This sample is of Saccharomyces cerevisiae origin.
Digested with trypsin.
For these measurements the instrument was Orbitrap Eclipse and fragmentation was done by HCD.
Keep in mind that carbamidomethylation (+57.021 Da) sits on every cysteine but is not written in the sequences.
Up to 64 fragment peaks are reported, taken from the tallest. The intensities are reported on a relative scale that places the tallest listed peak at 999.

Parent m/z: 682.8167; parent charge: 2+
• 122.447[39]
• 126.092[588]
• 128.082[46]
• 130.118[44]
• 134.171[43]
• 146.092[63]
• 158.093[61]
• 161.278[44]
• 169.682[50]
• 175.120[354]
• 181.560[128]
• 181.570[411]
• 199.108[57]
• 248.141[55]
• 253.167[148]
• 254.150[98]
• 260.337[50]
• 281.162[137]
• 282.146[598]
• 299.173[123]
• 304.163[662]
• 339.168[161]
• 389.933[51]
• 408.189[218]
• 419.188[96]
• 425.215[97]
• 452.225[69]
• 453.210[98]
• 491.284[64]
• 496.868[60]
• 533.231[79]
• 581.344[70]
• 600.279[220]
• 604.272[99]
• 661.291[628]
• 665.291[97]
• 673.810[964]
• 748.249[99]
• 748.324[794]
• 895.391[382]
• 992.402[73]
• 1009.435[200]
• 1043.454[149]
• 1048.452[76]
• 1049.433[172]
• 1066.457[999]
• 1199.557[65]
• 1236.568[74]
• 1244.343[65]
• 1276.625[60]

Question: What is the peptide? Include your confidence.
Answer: QK[Acetyl]GNFSGANDER (99%)

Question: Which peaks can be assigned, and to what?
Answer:
  126.092 imm(K(ac)-NH3)
  158.093 y1-NH3
  175.120 y1
  281.162 b2-H2O
  282.146 b2-NH3
  299.173 b2
  304.163 y2
  339.168 b3-NH3
  408.189 b8-NH3++
  419.188 y3
  452.225 b4-H2O
  453.210 b4-NH3
  533.231 y4
  600.279 b5-NH3
  604.272 y5
  661.291 y6
  673.810 precursor-H2O++
  748.324 y7
  895.391 y8
  992.402 y9-NH3
  1009.435 y9
  1043.454 b10-H2O
  1048.452 y10-H2O
  1049.433 y10-NH3
  1066.457 y10
  1236.568 y11

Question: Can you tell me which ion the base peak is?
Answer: What appears at m/z 1066.457 is y10, namely the last 10 residues (GNFSGANDER), charge 1+.

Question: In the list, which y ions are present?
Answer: y1, y2, y3, y4, y5, y6, y7, y8, y9, y10 and y11.

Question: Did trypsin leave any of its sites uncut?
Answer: No missed sites.